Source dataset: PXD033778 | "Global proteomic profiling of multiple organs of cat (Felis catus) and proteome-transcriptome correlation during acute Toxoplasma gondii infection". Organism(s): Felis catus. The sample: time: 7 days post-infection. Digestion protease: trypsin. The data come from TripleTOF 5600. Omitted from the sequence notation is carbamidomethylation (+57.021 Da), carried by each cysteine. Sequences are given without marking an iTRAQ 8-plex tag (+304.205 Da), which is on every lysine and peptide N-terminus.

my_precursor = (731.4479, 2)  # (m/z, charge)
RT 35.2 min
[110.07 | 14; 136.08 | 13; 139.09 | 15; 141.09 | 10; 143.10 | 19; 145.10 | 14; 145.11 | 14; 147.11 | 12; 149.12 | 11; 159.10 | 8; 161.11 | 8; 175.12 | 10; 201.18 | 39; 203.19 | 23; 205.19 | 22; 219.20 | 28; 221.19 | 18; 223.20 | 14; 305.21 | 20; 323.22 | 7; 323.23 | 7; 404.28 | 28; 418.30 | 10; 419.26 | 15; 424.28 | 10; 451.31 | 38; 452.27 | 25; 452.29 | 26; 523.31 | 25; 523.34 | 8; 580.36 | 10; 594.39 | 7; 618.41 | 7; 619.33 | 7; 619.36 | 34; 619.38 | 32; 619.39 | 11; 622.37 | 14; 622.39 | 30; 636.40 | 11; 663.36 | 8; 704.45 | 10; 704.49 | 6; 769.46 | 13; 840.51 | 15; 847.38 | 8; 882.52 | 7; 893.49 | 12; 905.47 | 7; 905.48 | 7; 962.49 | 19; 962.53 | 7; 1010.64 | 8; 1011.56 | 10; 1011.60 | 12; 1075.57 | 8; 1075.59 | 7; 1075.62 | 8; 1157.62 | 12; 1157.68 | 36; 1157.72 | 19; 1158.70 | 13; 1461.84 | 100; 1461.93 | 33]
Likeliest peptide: FAVFIEK
Estimated confidence: very high
Elemental formula: C57[13C]14H112N14[15N]2O16 | Mass error: -2.7 ppm | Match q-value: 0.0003 | Protein match: IF rod domain-containing protein (INA, A0ABI7W069) | Location: 104-110 | Observed mass: 1460.881 Da
What each peak is:
ion	m/z
whole tag	305.21
a1	424.28
y1	451.31
b1	452.29
b2	523.31
y2	580.36
a3	594.39
b3	622.39
b4	769.46
y4	840.51
b5	882.52
b6	1011.60